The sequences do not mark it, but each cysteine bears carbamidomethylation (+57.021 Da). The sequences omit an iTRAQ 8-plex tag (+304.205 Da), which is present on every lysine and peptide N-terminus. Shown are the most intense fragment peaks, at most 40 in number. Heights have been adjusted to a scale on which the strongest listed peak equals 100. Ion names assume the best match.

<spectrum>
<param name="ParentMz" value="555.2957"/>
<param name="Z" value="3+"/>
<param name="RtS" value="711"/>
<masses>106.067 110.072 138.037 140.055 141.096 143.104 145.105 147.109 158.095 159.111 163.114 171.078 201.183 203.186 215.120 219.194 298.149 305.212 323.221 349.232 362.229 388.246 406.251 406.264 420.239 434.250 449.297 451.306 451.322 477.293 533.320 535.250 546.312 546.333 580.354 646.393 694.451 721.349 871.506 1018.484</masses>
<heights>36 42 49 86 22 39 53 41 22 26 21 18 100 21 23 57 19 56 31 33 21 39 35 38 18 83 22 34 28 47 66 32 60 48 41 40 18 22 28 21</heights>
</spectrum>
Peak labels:
- y5, 535.25
- y7 +SV, 721.35
- y10 +PAE, 1018.48
- b1 +E, 434.25
- b2 +V, 533.32
- y1-NH3, 158.10
- a1, 406.26
- whole tag, 305.21
Best candidate: EVLPAESVDGSTR - very likely
Calculated monoisotopic mass: 1662.8731 Da | Precursor mass error: -4.7 ppm | Matched intensity: 22% | Backbone bonds with an ion: 5 of 12 | From protein: Serpin domain-containing protein (Ahy_A01g004462, A0A445EW59) | Position in protein: 172-184 | Species: Arachis hypogaea

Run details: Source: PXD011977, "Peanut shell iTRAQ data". The material is from Arachis hypogaea. Recorded for this sample: run type: fraction series; material: shell; extract: high-pH reversed-phase peptide fraction; itraq channels: mixed treatment conditions. The protease used was trypsin. Instrument | TripleTOF 5600.